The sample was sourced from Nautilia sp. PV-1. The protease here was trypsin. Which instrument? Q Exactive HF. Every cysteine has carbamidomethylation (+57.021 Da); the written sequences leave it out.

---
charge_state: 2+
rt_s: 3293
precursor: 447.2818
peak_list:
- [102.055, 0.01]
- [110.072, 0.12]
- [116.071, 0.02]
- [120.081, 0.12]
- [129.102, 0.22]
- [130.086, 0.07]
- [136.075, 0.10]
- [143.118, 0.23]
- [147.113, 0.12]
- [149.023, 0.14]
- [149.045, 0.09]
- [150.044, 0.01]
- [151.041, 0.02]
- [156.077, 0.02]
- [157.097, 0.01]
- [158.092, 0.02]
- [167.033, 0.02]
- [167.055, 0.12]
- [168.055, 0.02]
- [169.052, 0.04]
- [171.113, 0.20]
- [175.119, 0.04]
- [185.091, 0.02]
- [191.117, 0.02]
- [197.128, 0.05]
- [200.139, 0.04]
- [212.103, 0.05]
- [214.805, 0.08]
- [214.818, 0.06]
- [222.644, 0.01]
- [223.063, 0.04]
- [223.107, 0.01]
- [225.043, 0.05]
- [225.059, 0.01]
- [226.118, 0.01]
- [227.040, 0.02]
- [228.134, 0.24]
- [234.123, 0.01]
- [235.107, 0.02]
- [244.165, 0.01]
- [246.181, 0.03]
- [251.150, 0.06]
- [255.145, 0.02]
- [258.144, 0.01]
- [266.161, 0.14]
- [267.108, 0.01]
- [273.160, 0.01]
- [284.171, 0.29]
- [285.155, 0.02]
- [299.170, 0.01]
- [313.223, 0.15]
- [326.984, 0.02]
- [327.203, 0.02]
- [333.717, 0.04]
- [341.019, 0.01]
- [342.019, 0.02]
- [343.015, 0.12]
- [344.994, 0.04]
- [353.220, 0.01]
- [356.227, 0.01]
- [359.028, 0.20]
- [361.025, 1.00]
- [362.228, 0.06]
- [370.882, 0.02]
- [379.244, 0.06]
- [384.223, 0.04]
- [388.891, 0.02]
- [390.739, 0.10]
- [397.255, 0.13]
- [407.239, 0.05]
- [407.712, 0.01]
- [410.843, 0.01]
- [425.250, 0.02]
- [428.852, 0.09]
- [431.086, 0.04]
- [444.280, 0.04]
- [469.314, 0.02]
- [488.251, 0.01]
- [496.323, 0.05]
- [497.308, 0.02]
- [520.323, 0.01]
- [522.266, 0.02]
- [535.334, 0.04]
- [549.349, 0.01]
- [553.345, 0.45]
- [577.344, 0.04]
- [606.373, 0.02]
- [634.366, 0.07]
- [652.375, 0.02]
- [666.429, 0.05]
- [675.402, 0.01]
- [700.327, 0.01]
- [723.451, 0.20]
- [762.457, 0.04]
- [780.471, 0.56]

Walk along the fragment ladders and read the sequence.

The precursor sits at m/z 447.2818 with charge 2+, so the neutral mass is 892.549 Da.

y series | from C-terminus | start H2O + H+ (19.018):
y1 147.113: +128.095 = K
y2 284.171: +137.058 = H
y3 397.255: +113.084 = L/I
y4 496.323: +99.068 = V
y5 553.345: +57.022 = G
y6 666.429: +113.084 = L/I
y7 723.451: +57.022 = G
y8 780.471: +57.020 = G
Spacing between the final y ion and MH+: 113.09 = L/I

b ladder, read from the N-terminal end, beginning with a proton (1.007):
b2 171.113: +170.106 = tentatively A + V, or G + L/I, order unknown
b3 228.134: +57.021 = G
b(n) 497.308: +269.174 = tentatively L/I + R, order unknown
Between the last b ion and the whole peptide (MH+ - H2O): 378.24 = a stretch that the mass alone does not identify

This spectrum was matched to LGGIGVIHK, which has a computed mass of 892.549 Da. The ladders do not distinguish L from I.

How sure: 99%
Annotated peaks:
110.072,H immonium
129.102,y(1)-H2O
130.086,y(1)-NH3
143.118,a(2)
147.113,y(1)
157.097,int(GV)
171.113,b(2)
200.139,a(3)
228.134,b(3)
251.150,int(IH)
266.161,y(2)-H2O
284.171,y(2)
285.155,int(GGIG)
327.203,int(GIGV)
333.717,y(6)^2
362.228,y(7)^2
379.244,y(3)-H2O
390.739,y(8)^2
397.255,y(3)
407.239,int(GVIH)
469.314,a(6)
496.323,y(4)
497.308,b(6)
553.345,y(5)
666.429,y(6)
723.451,y(7)
780.471,y(8)